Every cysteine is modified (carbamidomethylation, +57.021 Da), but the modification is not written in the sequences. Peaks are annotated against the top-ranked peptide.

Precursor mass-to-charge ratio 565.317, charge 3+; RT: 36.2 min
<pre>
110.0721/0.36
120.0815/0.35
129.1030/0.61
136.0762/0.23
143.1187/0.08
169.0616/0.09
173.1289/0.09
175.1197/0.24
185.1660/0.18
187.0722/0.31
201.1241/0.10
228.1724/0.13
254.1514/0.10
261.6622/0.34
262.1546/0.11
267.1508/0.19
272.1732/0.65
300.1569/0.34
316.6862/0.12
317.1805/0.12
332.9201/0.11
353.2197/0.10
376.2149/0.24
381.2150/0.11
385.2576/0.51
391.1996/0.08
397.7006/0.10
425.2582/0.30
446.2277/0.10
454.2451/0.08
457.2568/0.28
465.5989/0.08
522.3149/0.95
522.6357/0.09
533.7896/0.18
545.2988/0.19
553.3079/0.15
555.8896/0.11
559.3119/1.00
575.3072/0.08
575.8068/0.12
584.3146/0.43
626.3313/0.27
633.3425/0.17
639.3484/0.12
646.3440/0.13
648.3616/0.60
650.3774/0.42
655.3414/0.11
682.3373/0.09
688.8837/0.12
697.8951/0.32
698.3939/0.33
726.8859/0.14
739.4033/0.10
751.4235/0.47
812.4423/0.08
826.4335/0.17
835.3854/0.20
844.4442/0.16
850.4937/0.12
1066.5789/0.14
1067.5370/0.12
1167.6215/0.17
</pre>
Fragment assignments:
175.1197	y1 +R
272.1732	y2 +P
385.2576	y3 +L
522.3149	y4 +H
261.6622	y4++
650.3774	y5 +Q
751.4235	y6 +T
376.2149	y6++
850.4937	y7 +V
1066.5789	y9 +SE
533.7896	y9++
1167.6215	y10 +T
584.3146	y10++
648.3616	y11++ +K
844.4442	b7
655.3414	b11++
633.3425	y5-NH3
317.1805	y5-NH3++
575.3072	y10-H2O++
575.8068	y10-NH3++
639.3484	y11-H2O++
381.2150	b3-H2O
826.4335	b7-H2O
646.3440	b11-H2O++
559.3119	prec-H2O+++
173.1289	int(VT-CO)
201.1241	int(VT)
446.2277	int(KTSE)
110.0721	Imm-H
Possible identities:
  (carb)-Q(deam)ILKTSEVTQHLPR - near certain, 98%
Elemental formula: C73H124N22O24 | Intensity explained: 57% | Cleavages seen: 10 of 13 | Source protein: Tyrosine-protein phosphatase non-receptor type 9 (PTPN9, P43378) | Protein positions: 215-228 | Protein's organism: Homo sapiens | Precursor neutral mass: 1692.929 Da

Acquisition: In terms of species, the sample is from Homo sapiens. Precursors were fragmented using HCD.